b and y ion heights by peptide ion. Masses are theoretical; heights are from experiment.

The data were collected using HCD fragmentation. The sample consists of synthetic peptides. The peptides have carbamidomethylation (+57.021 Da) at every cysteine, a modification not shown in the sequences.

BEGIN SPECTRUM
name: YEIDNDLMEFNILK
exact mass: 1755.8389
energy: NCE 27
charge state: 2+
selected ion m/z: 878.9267
No.|Product m/z|norm. int.|assignment
1|147.113|11|y1
2|260.197|24|y2
3|293.113|100|b2
4|373.281|6|y3
5|406.197|6|b3
6|487.324|17|y4
7|521.224|12|b4
8|634.392|17|y5
9|732.874|9|y12²⁺
10|750.294|12|b6
11|763.435|36|y6
12|894.475|54|y7
13|1007.559|33|y8
14|1122.586|19|y9
15|1236.629|22|y10
16|1351.656|63|y11
17|1464.740|41|y12
END SPECTRUM

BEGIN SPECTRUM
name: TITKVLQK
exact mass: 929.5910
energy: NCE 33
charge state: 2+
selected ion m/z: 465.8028
No.|Product m/z|norm. int.|assignment
1|147.113|33|y1
2|215.139|30|b2
3|244.166|2|y4²⁺
4|275.171|14|y2
5|308.213|2|y5²⁺
6|316.187|3|b3
7|358.737|14|y6²⁺
8|388.255|26|y3
9|415.279|7|y7²⁺
10|444.282|3|b4
11|487.324|27|y4
12|543.350|9|b5
13|615.419|18|y5
14|656.434|6|b6
15|716.466|100|y6
16|784.493|2|b7
17|829.551|3|y7
END SPECTRUM

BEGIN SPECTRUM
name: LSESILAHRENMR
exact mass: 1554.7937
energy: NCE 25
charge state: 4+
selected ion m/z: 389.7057
No.|Product m/z|norm. int.|assignment
1|175.119|4|y1
2|201.123|7|b2
3|342.847|4|y8³⁺
4|353.177|3|y5²⁺
5|409.552|5|y10³⁺
6|417.198|2|b4
7|421.706|13|y6²⁺
8|452.566|2|y11³⁺
9|457.225|41|y7²⁺
10|481.577|15|y12³⁺
11|513.767|48|y8²⁺
12|549.245|2|y4
13|570.309|19|y9²⁺
14|613.825|100|y10²⁺
15|678.346|7|y11²⁺
END SPECTRUM

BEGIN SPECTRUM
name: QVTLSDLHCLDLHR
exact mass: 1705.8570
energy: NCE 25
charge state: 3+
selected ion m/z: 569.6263
No.|Product m/z|norm. int.|assignment
1|175.119|5|y1
2|228.134|10|b2
3|312.178|1|y2
4|329.182|1|b3
5|425.262|5|y3
6|475.735|8|y7²⁺
7|532.277|32|y8²⁺
8|540.289|4|y4
9|589.790|16|y9²⁺
10|633.306|100|y10²⁺
11|644.325|1|b6
12|653.373|4|y5
13|689.848|32|y11²⁺
14|740.372|90|y12²⁺
15|789.906|8|y13²⁺
16|813.404|10|y6
17|950.463|2|y7
END SPECTRUM

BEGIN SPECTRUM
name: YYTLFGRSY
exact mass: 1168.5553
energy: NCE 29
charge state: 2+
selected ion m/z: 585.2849
No.|Product m/z|norm. int.|assignment
1|327.134|21|b2
2|371.698|2|y6²⁺
3|428.182|12|b3
4|482.236|16|y4
5|494.748|5|b8²⁺
6|629.304|48|y5
7|742.388|28|y6
8|843.436|100|y7
9|988.489|3|b8
10|1006.499|14|y8
END SPECTRUM